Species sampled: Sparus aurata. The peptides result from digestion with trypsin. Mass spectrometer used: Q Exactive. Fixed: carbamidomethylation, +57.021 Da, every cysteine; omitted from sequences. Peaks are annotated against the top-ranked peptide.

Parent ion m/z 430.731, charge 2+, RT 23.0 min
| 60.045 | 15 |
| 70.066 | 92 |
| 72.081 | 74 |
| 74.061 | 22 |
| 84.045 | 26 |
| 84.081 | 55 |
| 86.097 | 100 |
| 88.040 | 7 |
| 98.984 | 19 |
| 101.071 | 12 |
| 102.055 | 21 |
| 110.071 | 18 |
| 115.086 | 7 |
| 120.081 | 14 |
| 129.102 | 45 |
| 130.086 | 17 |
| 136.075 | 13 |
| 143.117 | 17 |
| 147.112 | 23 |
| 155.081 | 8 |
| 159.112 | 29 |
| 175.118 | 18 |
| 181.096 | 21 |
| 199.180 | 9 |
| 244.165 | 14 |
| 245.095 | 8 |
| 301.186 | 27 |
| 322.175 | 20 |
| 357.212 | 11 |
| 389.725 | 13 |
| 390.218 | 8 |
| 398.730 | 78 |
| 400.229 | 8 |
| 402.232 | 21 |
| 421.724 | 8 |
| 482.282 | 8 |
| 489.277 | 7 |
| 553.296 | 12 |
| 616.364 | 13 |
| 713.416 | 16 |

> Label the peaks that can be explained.
70.066 → imm. P
74.061 → imm. T
84.081 → imm. K-NH3
86.097 → imm. L/I
129.102 → y1-H2O
130.086 → y1-NH3
147.112 → y1
181.096 → b2-CH4SO
244.165 → y2
245.095 → b2
301.186 → y3
357.212 → y7²⁺
398.730 → p-CH4SO²⁺
402.232 → y4
421.724 → p-H2O²⁺
553.296 → b6-CH4SO
616.364 → y6
713.416 → y7

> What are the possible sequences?
1. M(+15.99)PTITGPK, probability 99%

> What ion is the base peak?
The identity of the m/z 86.097 peak is imm. L/I: the immonium ion of leucine or isoleucine.

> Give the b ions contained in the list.
b2.

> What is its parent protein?
AHNAK nucleoprotein (AHNAK, A0A671VWS5), residues 2278 to 2285.

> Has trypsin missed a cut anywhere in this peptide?
None.